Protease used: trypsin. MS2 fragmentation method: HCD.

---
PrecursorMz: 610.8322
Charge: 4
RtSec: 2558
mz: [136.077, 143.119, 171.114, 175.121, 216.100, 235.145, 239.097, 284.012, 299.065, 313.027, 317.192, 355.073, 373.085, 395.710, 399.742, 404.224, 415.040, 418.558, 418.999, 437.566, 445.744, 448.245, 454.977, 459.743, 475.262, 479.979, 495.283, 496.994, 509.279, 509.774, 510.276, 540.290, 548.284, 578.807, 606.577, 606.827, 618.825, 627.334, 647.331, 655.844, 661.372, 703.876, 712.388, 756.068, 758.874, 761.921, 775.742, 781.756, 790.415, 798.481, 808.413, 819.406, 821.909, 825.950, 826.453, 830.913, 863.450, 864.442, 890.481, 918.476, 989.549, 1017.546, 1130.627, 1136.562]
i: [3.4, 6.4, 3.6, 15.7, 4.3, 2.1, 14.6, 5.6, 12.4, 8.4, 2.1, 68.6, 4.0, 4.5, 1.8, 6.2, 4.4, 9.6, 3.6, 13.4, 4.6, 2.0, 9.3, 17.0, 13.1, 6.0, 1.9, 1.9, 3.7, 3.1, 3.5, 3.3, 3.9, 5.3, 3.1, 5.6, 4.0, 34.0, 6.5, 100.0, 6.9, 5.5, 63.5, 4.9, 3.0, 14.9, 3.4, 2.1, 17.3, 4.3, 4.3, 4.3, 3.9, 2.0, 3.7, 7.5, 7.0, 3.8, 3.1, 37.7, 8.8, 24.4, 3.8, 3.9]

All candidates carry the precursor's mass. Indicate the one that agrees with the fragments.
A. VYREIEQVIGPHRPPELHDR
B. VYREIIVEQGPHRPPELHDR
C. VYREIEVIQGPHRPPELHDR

A fits best.

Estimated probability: 99%
Peak assignments: [(175.121, "y1"), (540.290, "y4"), (863.450, "y7"), (510.276, "y8++"), (578.807, "y9++"), (627.334, "y10++"), (418.558, "y10+++"), (655.844, "y11++"), (437.566, "y11+++"), (712.388, "y12++"), (475.262, "y12+++"), (761.921, "y13++"), (825.950, "y14++"), (890.481, "y15++"), (548.284, "b4"), (661.372, "b5"), (790.415, "b6"), (395.710, "b6++"), (918.476, "b7"), (459.743, "b7++"), (1017.546, "b8"), (509.279, "b8++"), (1130.627, "b9"), (756.068, "b19+++"), (618.825, "y10-NH3++"), (647.331, "y11-NH3++"), (703.876, "y12-NH3++"), (235.145, "a2"), (989.549, "a8"), (606.577, "precursor-NH3++++"), (143.119, "int. IG-CO"), (171.114, "int. IG"), (448.245, "int. GPHR"), (136.077, "Imm-Y"), (606.827, "precursor-NH3++++ isotope"), (826.453, "y14++ isotope")]